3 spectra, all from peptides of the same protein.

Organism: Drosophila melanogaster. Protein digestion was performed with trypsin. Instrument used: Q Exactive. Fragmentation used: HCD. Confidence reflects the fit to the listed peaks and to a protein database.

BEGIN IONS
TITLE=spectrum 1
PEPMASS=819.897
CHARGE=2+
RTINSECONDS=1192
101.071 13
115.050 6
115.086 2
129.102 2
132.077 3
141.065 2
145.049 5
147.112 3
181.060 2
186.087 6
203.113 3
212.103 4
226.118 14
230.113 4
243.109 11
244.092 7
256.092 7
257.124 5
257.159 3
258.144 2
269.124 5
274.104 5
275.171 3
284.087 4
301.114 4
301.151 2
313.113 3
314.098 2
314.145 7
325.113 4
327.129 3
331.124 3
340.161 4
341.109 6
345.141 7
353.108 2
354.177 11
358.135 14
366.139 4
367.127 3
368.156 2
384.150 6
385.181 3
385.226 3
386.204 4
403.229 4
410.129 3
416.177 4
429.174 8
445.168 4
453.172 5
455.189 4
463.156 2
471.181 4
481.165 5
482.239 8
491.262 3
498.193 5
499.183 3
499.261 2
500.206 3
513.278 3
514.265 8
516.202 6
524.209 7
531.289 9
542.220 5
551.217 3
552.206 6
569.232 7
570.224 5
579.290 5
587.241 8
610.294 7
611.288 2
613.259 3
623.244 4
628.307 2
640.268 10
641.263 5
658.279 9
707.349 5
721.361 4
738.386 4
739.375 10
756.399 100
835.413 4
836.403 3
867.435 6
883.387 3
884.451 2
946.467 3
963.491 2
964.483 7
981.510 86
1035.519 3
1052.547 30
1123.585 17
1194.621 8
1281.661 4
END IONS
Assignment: GGQDSAAAPQPQQQQK
How sure: confident, 99%
Assigned peaks: 101.07 Imm-Q | 115.05 b2 | 129.10 y1-H2O | 147.11 y1 | 186.09 int GQ | 212.10 int SAA-H2O | 226.12 int PQ | 230.11 int SAA | 243.11 b3 | 244.09 int QD | 256.09 int DSA-H2O | 257.12 int QQ | 257.16 y2-H2O | 258.14 y2-NH3 | 274.10 int DSA | 275.17 y2 | 301.11 int GQD | 301.15 int SAAA | 313.11 int QDS-H2O | 331.12 int QDS | 341.11 b4-NH3 | 345.14 int DSAA | 354.18 int QPQ | 358.14 b4 | 385.18 int QQQ | 386.20 y3-NH3 | 403.23 y3 | 445.17 b5 | 482.24 int QPQQ | 491.26 y8²⁺ | 498.19 b6-H2O | 499.18 b6-NH3 | 513.28 y4-H2O | 514.27 y4-NH3 | 516.20 b6 | 531.29 y4 | 569.23 b7-H2O | 579.29 int PQPQQ | 587.24 b7 | 610.29 int PQQQQ | 640.27 b8-H2O | 658.28 b8 | 707.35 int PQPQQQ | 739.38 y6-NH3 | 756.40 y6 | 867.44 y7-NH3 | 883.39 b10 | 884.45 y7 | 964.48 y8-NH3 | 981.51 y8 | 1035.52 y9-NH3 | 1052.55 y9 | 1123.59 y10 | 1194.62 y11 | 1281.66 y12

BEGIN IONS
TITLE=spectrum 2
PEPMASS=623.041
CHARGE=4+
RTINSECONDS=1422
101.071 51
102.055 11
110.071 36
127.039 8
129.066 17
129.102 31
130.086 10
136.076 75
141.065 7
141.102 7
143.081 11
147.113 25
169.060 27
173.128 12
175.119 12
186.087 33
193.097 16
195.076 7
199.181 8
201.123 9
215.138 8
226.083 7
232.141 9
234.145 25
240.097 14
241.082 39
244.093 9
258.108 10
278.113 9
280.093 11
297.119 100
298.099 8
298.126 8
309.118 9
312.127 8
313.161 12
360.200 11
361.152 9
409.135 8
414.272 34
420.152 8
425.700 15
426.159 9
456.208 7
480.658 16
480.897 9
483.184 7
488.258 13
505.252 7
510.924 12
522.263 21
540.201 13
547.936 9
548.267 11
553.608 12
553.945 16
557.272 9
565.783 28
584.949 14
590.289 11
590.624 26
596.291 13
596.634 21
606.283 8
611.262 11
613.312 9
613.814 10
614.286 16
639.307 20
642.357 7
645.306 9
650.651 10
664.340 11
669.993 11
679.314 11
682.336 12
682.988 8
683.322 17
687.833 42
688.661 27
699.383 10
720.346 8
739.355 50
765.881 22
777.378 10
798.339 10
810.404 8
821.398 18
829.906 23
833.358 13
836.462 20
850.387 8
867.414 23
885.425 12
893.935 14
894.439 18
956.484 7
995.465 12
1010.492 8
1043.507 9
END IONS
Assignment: (-17.03)-QGQEGGYQQRPPGQQQGGHQQGR
How sure: confident, 99%
Assigned peaks: 101.07 Imm-Q | 102.06 Imm-E | 110.07 Imm-H | 136.08 Imm-Y | 141.07 a2 | 169.06 b2 | 175.12 y1 | 186.09 int GQ | 226.08 int EGG-H2O | 232.14 y2 | 240.10 int QE-H2O | 244.09 int EGG | 258.11 int QE | 278.11 int GGY | 280.09 b3-NH3 | 297.12 b3 | 313.16 y5²⁺ | 360.20 y3 | 409.14 b4-NH3 | 425.70 y8-NH3²⁺ | 426.16 b4 | 483.18 b5 | 488.26 y4 | 510.92 y14³⁺ | 540.20 b6 | 553.61 y15³⁺ | 553.95 y15³⁺ iso1 | 596.29 y16³⁺ | 639.31 y12²⁺ | 650.65 y17³⁺ | 679.31 y13-NH3²⁺ | 682.34 y6 | 687.83 y13²⁺ | 688.66 y19³⁺ | 739.36 y7 | 765.88 y14²⁺ | 821.40 y15-NH3²⁺ | 829.91 y15²⁺ | 850.39 y8-NH3 | 867.41 y8 | 885.43 y16-NH3²⁺ | 893.94 y16²⁺ | 894.44 y16²⁺ iso1 | 995.47 y9

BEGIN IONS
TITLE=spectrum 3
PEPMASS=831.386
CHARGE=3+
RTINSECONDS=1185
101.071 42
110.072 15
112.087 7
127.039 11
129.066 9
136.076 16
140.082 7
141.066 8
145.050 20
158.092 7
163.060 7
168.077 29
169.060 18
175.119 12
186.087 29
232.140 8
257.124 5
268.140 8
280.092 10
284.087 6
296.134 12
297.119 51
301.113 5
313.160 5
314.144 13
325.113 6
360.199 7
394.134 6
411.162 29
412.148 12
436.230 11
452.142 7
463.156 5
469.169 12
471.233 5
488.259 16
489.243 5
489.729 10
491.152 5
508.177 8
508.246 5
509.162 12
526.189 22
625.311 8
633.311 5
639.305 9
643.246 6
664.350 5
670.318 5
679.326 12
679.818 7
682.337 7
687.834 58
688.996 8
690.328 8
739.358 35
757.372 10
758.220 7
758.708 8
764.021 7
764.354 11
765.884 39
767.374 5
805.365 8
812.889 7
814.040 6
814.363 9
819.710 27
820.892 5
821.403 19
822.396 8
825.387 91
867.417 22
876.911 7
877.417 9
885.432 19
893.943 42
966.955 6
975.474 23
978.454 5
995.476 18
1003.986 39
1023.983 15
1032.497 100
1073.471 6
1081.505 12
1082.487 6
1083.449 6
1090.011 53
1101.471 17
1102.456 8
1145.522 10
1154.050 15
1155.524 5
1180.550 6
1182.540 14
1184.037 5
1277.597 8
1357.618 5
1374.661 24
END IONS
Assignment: QGQDGGYQQRPPGQQQGGHQQGR
How sure: confident, 99%
Assigned peaks: 101.07 a1 | 110.07 Imm-H | 112.09 Imm-R-NH3 | 136.08 Imm-Y | 158.09 a2 | 168.08 b2-H2O | 169.06 b2-NH3 | 175.12 y1 | 186.09 b2 | 232.14 y2 | 257.12 int QQ | 296.13 b3-H2O | 297.12 b3-NH3 | 301.11 int GQD | 313.16 y5²⁺ | 314.14 b3 | 360.20 y3 | 411.16 b4-H2O | 412.15 b4-NH3 | 469.17 b5-NH3 | 471.23 y4-NH3 | 488.26 y4 | 489.73 y9-NH3²⁺ | 526.19 b6-NH3 | 625.31 y5 | 639.31 y12²⁺ | 679.33 y13-NH3²⁺ | 682.34 y6 | 687.83 y13²⁺ | 739.36 y7 | 757.37 y14-NH3²⁺ | 765.88 y14²⁺ | 821.40 y15-NH3²⁺ | 825.39 precursor-H2O³⁺ | 867.42 y8 | 885.43 y16-NH3²⁺ | 893.94 y16²⁺ | 966.96 y17-NH3²⁺ | 975.47 y17²⁺ | 978.45 y9-NH3 | 995.48 y9 | 1003.99 y18²⁺ | 1023.98 y19-NH3²⁺ | 1032.50 y19²⁺ | 1081.51 y20-NH3²⁺ | 1090.01 y20²⁺ | 1101.47 b10-NH3 | 1145.52 y21-NH3²⁺ | 1180.55 y11 | 1182.54 y22²⁺ | 1277.60 y12 | 1374.66 y13

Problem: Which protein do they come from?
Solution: Protein argonaute-2 (AGO2, Q9VUQ5).

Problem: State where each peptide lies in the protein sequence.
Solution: GGQDSAAAPQPQQQQK (10-25), QGQDGGYQQRPPGQQQGGHQQGR (127-149), QGQEGGYQQRPPGQQQGGHQQGR (150-172).

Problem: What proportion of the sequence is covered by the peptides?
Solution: 5% coverage, from 62 of 1214 residues.